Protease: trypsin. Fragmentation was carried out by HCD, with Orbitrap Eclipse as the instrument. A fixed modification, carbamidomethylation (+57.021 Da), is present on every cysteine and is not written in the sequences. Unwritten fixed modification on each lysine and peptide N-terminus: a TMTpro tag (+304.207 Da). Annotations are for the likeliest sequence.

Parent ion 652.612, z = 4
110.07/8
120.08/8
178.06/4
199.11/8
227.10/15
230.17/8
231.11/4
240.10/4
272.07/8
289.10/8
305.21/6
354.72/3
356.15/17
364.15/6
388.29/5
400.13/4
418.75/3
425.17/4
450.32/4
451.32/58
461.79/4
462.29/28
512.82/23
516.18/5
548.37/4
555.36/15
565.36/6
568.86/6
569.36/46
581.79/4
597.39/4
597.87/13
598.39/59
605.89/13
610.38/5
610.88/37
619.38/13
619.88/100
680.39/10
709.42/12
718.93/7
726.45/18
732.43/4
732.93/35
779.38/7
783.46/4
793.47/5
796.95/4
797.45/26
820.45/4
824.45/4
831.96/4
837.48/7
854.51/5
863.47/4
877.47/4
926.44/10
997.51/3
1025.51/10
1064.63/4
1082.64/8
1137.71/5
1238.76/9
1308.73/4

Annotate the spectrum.
immonium F 120.08, internal-TP 199.11, internal-PE 227.10, internal-CQ 289.10, intact tag 305.21, internal-PEE 356.15, y1 451.32, b3(2+) 462.29, b4(2+) 512.82, internal-PEEC 516.18, b5(2+) 569.36, y2 598.39, b6-H2O(2+) 610.88, b6(2+) 619.88, y3-NH3 709.42, y3 726.45, b8(2+) 732.93, b9(2+) 797.45, y4-NH3 837.48, y4 854.51, b10(2+) 877.47, y5-NH3 997.51, b5 1137.71, b6 1238.76

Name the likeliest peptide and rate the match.
KADTLTPEECQQFK (99%)

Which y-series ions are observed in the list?
y1, y2, y3 and y4.

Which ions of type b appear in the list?
b3, b4, b5, b6, b8, b9 and b10.

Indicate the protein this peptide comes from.
Septin-7 (Septin7, O55131), residues 194 to 207.

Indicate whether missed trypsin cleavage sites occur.
Yes: after K1 (1 in all).